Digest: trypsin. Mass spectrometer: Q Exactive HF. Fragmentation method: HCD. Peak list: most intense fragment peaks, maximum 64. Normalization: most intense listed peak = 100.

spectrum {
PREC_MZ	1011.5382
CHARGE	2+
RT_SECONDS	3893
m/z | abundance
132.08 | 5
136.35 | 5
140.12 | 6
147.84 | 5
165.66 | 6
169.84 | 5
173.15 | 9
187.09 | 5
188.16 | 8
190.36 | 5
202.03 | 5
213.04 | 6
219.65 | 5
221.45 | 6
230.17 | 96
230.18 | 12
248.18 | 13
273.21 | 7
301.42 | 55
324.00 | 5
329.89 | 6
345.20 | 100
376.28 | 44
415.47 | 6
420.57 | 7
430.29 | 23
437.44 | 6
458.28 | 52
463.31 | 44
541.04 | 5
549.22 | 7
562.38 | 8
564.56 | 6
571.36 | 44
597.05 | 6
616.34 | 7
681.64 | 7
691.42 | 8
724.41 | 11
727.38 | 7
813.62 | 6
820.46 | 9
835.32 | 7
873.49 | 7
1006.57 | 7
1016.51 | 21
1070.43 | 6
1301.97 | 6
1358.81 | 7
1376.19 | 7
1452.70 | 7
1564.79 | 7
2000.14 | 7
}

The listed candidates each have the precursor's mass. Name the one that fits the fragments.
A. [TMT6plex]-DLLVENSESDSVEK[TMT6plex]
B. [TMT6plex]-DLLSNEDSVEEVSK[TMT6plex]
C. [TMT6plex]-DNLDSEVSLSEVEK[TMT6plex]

The peptide is [TMT6plex]-DLLSNEDSVEEVSK[TMT6plex] (B). Matched b and y ions: 6 for A, 11 for B and 3 for C.

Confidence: almost certain, 99%
Annotation: {"230.17": "cleaved tag", "345.20": "b1", "376.28": "y1", "430.29": "a2", "458.28": "b2", "463.31": "y2", "562.38": "y3", "571.36": "b3", "691.42": "y4", "820.46": "y5", "1006.57": "y7", "1016.51": "b7", "1564.79": "y12"}